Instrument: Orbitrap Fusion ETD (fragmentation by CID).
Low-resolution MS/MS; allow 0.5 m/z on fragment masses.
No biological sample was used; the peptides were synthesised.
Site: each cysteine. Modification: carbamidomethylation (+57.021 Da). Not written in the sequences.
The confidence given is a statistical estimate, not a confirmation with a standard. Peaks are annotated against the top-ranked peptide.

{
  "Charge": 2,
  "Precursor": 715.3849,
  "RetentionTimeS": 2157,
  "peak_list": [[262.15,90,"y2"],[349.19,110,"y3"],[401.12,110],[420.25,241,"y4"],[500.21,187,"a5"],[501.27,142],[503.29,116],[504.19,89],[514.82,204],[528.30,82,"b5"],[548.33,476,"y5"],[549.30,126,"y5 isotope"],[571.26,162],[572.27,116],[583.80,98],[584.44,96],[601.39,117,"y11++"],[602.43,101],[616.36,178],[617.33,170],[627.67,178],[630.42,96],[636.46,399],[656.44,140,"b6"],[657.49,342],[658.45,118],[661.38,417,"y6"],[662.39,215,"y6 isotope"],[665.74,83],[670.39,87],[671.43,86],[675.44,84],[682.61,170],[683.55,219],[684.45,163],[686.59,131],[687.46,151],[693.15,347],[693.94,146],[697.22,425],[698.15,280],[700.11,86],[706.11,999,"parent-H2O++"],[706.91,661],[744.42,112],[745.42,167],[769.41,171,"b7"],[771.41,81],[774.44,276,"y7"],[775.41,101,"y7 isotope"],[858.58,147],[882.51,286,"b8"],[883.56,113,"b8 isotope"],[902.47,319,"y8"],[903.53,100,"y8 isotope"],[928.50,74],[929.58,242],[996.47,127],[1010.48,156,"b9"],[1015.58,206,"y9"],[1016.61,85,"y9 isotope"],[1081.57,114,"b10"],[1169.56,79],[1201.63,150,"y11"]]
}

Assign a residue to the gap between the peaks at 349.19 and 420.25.
That is a gap of 71.06, so it matches alanine (A) (residue mass 71.04).

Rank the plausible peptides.
#1 VEGELQLIQASSR, 99%